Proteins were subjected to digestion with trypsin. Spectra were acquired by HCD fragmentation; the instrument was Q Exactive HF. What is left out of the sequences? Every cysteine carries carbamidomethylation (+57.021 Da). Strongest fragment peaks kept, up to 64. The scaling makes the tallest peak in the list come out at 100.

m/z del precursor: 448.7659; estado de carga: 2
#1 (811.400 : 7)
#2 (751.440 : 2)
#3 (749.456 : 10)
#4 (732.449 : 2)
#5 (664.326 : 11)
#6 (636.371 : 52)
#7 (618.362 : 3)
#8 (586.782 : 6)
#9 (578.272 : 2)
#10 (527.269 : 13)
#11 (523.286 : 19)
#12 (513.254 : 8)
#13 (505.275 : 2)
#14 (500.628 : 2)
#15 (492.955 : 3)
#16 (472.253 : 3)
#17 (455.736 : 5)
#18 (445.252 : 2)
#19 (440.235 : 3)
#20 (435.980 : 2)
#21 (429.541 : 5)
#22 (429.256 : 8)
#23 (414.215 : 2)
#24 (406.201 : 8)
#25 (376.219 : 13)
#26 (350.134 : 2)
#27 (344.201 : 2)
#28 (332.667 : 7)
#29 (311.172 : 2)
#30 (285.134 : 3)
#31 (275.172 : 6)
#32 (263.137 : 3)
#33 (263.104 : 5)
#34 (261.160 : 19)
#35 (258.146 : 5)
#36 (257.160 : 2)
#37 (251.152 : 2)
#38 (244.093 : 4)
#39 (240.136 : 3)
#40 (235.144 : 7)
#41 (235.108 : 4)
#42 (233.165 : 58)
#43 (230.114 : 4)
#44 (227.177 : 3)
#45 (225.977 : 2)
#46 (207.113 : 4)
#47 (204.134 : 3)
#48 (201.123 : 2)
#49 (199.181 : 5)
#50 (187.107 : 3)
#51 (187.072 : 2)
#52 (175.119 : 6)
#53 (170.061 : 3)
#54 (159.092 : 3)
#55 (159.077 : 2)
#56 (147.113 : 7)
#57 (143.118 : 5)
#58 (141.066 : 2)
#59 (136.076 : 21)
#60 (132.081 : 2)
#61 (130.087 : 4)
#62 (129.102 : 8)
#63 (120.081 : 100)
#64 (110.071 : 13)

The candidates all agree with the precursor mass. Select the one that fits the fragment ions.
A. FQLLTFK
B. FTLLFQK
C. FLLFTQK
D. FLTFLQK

Option C. Matched b and y fragment ions: 2 for A, 3 for B, 7 for C and 5 for D.

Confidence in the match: high, 99%
Peaks accounted for:
m/z 147.11: y(1)
m/z 275.17: y(2)
m/z 376.22: y(3)
m/z 523.29: y(4)
m/z 636.37: y(5)
m/z 749.46: y(6)
m/z 261.16: b(2)
m/z 129.10: y(1)-H2O
m/z 130.09: y(1)-NH3
m/z 257.16: y(2)-H2O
m/z 258.15: y(2)-NH3
m/z 505.28: y(4)-H2O
m/z 618.36: y(5)-H2O
m/z 233.17: a(2)
m/z 199.18: LL-CO internal
m/z 227.18: LL internal
m/z 230.11: TQ internal
m/z 120.08: Imm-F
Apparently also in the isolation window: VYADGIFDVFHSGHAR/4 at m/z 448.47, with y(1) 175.12, y(4) 440.24, y(5) 527.27, y(6) 664.33, y(7) 811.40